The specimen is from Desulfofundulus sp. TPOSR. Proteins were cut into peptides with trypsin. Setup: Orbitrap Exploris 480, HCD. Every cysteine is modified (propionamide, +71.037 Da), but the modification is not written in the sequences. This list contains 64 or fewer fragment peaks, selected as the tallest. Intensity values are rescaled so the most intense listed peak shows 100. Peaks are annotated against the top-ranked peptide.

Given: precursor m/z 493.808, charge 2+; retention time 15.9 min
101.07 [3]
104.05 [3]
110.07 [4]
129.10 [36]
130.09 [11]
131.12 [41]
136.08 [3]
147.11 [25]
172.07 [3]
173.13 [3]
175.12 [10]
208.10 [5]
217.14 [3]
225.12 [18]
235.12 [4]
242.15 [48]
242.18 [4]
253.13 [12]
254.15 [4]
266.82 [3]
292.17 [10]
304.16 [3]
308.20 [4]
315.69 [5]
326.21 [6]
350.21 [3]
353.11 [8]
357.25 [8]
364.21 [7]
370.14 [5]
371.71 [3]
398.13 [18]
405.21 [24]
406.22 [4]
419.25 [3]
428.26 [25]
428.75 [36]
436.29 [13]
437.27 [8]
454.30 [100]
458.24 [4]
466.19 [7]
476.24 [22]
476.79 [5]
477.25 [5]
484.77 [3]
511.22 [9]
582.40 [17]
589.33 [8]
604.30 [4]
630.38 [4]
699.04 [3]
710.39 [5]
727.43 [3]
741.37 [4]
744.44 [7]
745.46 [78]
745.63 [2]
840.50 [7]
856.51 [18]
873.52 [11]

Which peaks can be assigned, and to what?
y(1) +K (147.11), y(3) +PI (357.25), y(4) +P (454.30), y(5) +K (582.40), y(6) +Y (745.46), y(7) +Q (873.52), y(7)++ (437.27), b(2) +LQ (242.15), b(5)++ +YKP (315.69), b(6)++ +P (364.21), b(7) +I (840.50), y(1)-H2O (129.10), y(1)-NH3 (130.09), y(4)-H2O (436.29), y(7)-NH3 (856.51), y(7)-NH3++ (428.75), b(2)-NH3 (225.12), b(6)-NH3 (710.39), internal YK (292.17), internal PPI (308.20), imm. Q (101.07), imm. Y (136.08)

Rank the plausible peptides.
LQYKPPIK, very high, 99%

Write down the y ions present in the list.
y1, y3, y4, y5, y6 and y7.

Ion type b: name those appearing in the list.
b2, b5, b6 and b7.